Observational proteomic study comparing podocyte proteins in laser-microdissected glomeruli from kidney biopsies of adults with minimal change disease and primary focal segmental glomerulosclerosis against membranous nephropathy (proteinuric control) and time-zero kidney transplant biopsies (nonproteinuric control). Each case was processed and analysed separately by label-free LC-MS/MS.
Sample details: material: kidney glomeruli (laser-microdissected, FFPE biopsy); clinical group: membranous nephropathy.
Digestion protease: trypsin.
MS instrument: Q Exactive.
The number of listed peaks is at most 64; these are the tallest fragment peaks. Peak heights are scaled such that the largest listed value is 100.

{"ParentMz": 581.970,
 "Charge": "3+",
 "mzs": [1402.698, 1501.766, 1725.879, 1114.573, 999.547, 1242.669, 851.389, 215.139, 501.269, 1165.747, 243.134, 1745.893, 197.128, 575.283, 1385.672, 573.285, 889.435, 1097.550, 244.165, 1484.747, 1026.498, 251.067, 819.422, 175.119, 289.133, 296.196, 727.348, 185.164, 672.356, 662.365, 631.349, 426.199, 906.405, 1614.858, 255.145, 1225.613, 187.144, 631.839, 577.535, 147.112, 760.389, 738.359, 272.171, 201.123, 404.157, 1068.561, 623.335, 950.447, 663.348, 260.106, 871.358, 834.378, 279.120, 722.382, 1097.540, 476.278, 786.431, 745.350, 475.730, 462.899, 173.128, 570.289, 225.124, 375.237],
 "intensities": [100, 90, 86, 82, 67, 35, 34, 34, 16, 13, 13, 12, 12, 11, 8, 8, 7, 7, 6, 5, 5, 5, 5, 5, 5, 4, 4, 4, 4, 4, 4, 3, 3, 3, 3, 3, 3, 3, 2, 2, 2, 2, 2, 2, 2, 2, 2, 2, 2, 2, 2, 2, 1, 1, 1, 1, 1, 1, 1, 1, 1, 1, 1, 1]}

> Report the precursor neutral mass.
Applying (m/z − 1.00728) × 3 yields 1742.888 Da.

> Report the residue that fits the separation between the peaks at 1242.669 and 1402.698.
Difference 160.029, in line with cysteine (C) with carbamidomethylation (residue mass 160.031).

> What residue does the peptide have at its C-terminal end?
Arginine, written R.

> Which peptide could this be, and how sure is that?
EIVC(cam)KDGRWQSLPR
Conf.: very high, 99%

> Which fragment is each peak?
1402.698 (y11), 1501.766 (y12), 1114.573 (y9), 999.547 (y8), 1242.669 (y10), 215.139 (a2), 243.134 (b2), 1385.672 (y11-NH3), 1097.550 (y9-NH3), 1484.747 (y12-NH3), 175.119 (y1), 289.133 (internal C(cam)K), 727.348 (b6-H2O), 1614.858 (y13), 255.145 (y2-NH3), 272.171 (y2), 201.123 (internal SL), 404.157 (internal C(cam)KD), 260.106 (internal VC(cam)), 786.431 (y6), 745.350 (b6), 173.128 (internal SL-CO), 225.124 (b2-H2O)

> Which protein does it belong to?
Complement factor H-related protein 5 (CFHR5, Q9BXR6), residues 428 to 441.

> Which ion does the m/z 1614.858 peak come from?
What appears at m/z 1614.858 is y13, namely the last 13 residues (IVCKDGRWQSLPR), charge 1+.

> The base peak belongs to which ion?
m/z 1402.698 represents y11, namely the last 11 residues (CKDGRWQSLPR), charge 1+.

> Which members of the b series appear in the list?
b2 and b6.